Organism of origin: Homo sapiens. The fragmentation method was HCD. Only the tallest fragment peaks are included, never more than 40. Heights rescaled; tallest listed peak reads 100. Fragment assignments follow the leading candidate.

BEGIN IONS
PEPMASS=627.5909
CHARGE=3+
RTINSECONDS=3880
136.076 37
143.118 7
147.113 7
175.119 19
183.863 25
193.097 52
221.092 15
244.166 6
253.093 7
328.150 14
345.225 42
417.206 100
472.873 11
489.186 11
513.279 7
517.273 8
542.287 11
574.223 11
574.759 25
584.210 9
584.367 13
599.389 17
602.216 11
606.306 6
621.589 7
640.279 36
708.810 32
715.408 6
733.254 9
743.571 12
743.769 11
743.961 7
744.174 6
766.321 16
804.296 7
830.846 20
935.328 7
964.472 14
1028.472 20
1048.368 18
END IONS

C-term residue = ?
R, arginine.

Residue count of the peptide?
It has 16 residues.

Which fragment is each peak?
175.119: y1 +R, 345.225: y3 +IG, 517.273: y5 +GD, 417.206: y7 2+ +C[Carbamidomethyl]R, 574.759: y10 2+ +AED, 640.279: y11 2+ +M, 708.810: y12 2+ +H, 766.321: y13 2+ +D, 830.846: y14 2+ +E, 221.092: b2 +GY, 602.216: b5 +EDH, 804.296: b7 +MA, 1048.368: b9 +ED, 584.210: b5-H2O, 193.097: a2, 574.223: a5, 621.589: precursor-H2O 3+, 253.093: DH internal, 489.186: DC[Carbamidomethyl]RG internal, 136.076: immonium Y

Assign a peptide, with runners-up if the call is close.
#1 GYEDHMAEDC[Carbamidomethyl]RGDIGR	firm

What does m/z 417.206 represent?
The peak at m/z 417.206 is assigned to y7 2+, which represents the last 7 residues (CRGDIGR), charge 2+.

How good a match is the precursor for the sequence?
With a calculated m/z of 627.5932, the error comes to -3.7 ppm.

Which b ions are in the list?
b2, b5, b7 and b9.

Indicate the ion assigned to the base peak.
The signal at m/z 417.206 corresponds to y7 2+, namely the last 7 residues (CRGDIGR), charge 2+.